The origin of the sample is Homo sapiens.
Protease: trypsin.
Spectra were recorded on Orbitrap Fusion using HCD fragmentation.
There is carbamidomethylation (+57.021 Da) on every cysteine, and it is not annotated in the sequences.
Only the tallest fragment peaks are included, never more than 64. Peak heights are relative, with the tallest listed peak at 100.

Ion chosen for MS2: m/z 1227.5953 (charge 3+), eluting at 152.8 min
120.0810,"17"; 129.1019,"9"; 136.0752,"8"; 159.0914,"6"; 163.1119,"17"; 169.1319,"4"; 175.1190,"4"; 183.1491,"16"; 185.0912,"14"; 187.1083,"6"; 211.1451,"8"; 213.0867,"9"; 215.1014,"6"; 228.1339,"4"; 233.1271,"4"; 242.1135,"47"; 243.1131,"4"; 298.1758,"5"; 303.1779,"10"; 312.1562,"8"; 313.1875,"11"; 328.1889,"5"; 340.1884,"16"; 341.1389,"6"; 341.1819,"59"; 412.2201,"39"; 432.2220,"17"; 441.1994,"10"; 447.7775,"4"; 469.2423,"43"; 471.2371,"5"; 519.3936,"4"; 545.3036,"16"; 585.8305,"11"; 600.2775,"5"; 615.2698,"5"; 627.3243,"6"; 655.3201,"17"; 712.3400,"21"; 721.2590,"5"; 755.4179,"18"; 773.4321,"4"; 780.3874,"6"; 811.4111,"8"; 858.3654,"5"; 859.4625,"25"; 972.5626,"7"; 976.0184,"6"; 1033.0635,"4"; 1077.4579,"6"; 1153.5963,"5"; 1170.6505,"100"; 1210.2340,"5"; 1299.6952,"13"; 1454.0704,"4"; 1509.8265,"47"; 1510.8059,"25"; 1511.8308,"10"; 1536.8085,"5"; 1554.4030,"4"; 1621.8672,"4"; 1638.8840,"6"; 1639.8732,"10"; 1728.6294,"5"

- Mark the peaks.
  120.0810: imm. F | 159.0914: imm. W | 175.1190: y1 | 183.1491: PL-CO internal | 185.0912: b2 | 187.1083: DV-CO internal | 211.1451: PL internal | 213.0867: PD internal | 215.1014: DV internal | 228.1339: NI internal | 242.1135: b3 | 303.1779: y2 | 312.1562: PDV internal | 313.1875: a4 | 340.1884: EPL internal | 341.1819: b4 | 412.2201: b5 | 432.2220: y3 | 441.1994: PDVE internal | 469.2423: b6 | 545.3036: y4 | 585.8305: y10++ | 627.3243: a7 | 655.3201: b7 | 712.3400: b8 | 755.4179: y13++ | 811.4111: b9 | 859.4625: y7 | 1170.6505: y10 | 1299.6952: y11 | 1509.8265: y13 | 1638.8840: y14

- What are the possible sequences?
  [+42.0106]-AAGVAGWGVEAEEFEDAPDVEPLEPTLSNIIEQR - almost certain

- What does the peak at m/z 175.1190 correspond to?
  At m/z 175.1190 the ion is y1, which denotes the last residue (R), charge 1+.